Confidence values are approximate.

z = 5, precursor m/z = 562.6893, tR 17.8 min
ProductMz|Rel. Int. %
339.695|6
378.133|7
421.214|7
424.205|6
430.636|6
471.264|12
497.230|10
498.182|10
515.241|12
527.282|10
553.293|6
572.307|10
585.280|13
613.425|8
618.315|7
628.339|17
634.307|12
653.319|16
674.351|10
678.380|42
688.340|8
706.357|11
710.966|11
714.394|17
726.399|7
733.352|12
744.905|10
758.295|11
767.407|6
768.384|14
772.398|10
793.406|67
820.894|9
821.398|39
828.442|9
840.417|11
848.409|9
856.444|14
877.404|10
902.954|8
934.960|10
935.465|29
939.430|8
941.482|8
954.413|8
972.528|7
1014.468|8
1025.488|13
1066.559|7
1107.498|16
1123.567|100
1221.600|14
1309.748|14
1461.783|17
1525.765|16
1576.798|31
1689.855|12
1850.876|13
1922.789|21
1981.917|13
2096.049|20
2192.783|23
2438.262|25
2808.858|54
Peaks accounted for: y5(2+) = 339.695 | b9(2+) = 471.264 | y14(3+) = 585.280 | b12-17(2+) = 634.307 | y5 = 678.380 | y11(2+) = 706.357 | y6 = 793.406 | y13(2+) = 820.894 | b8 = 828.442 | y15-64(2+) = 902.954 | y15(2+) = 934.960 | y12 = 1525.765 | y13-64 = 1576.798 | y14-64 = 1689.855 | y15-18 = 1850.876 | y16 = 1981.917 | y20 = 2438.262
Suggested sequence: TVGNNKTLLDIDNTRM(ox)TLDDFRIK (confidence 0.90)
Modified residues: oxidation on M16; Formula: C119H201N35O41S; Calculated monoisotopic mass: 2808.4440 Da; Intensity explained: 31%; Precursor neutral mass: 2808.410 Da; Order taken from the database: T1-N4, N5-L8, T14-L18, D20-K24

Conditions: Sample origin: Rattus norvegicus. Experimental condition: material: striatal slice releasate; extract: C18 microbead capture. There was no protease digestion in this experiment. Instrument: timsTOF Pro 2.